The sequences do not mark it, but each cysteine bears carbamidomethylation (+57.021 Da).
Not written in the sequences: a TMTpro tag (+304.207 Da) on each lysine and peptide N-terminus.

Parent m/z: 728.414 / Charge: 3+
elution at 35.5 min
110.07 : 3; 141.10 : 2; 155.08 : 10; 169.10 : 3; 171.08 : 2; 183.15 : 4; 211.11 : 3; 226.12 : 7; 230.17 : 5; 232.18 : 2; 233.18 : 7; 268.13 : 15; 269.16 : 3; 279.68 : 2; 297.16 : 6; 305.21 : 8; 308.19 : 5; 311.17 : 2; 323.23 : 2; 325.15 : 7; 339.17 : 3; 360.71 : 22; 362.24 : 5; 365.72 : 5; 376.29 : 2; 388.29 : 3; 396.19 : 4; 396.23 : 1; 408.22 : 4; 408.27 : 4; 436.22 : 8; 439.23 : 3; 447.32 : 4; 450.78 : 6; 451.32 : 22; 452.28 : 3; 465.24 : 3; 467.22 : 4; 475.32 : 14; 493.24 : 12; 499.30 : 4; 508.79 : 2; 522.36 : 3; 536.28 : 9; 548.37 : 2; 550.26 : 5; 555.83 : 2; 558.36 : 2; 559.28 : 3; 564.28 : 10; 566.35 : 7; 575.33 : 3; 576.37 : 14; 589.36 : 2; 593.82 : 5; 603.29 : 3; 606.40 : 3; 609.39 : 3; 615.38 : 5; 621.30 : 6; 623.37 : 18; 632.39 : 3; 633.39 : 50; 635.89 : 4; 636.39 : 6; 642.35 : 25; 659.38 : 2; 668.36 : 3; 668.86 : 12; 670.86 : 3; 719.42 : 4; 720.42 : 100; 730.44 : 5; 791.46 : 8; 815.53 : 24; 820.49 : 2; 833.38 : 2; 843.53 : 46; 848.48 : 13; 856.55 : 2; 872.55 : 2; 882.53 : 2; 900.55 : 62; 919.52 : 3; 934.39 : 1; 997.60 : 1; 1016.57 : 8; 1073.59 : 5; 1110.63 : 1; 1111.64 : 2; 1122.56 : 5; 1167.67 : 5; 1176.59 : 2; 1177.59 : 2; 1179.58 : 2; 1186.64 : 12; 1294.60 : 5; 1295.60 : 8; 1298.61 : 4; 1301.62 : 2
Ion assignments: 451.32: y1 +K; 566.35: y2 +D; 623.37: y3 +G; 720.42: y4 +P; 360.71: y4++; 791.46: y5 +A; 396.23: y5++; 848.48: y6 +G; 919.52: y7 +A; 1016.57: y8 +P; 508.79: y8++; 1073.59: y9 +G; 1186.64: y10 +P[Oxidation]; 593.82: y10++; 642.35: y11++ +P; 670.86: y12++ +G; 362.24: b1 +G; 475.32: b2 +L; 576.37: b3 +T; 633.39: b4 +G; 730.44: b5 +P; 843.53: b6 +I; 900.55: b7 +G; 997.60: b8 +P; 1167.67: b10 +P[Oxidation]G; 558.36: b3-H2O; 615.38: b4-H2O; 882.53: b7-H2O; 447.32: a2; 548.37: a3; 815.53: a6; 872.55: a7; 141.10: int PA-CO; 155.08: int GP; 169.10: int PA; 171.08: int P[Oxidation]G; 211.11: int PP[Oxidation]; 226.12: int GPA; 268.13: int GPP[Oxidation]; 297.16: int PAGA; 325.15: int GPP[Oxidation]G; 339.17: int P[Oxidation]GPA; 396.19: int P[Oxidation]GPAG; 436.22: int PP[Oxidation]GPA; 467.22: int P[Oxidation]GPAGA; 493.24: int PP[Oxidation]GPAG; 305.21: tag ion
Best hit: GLTGPIGPP[Oxidation]GPAGAPGDK - highly likely, 90%
Formula: C85[13C]14H161N21[15N]4O29; Monoisotopic mass: 2182.2243 Da; Matched intensity: 75%; Cleavages seen: 17 of 17; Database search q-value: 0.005; Taxon: Mus musculus; Measured neutral mass: 2182.220 Da

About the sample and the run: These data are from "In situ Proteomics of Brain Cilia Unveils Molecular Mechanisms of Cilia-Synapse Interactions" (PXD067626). Species sampled: Mus musculus. The sample: extract: streptavidin-enriched biotinylated proteins; fraction: fraction 6. Cleavage enzyme: trypsin. MS2 fragmentation method: HCD.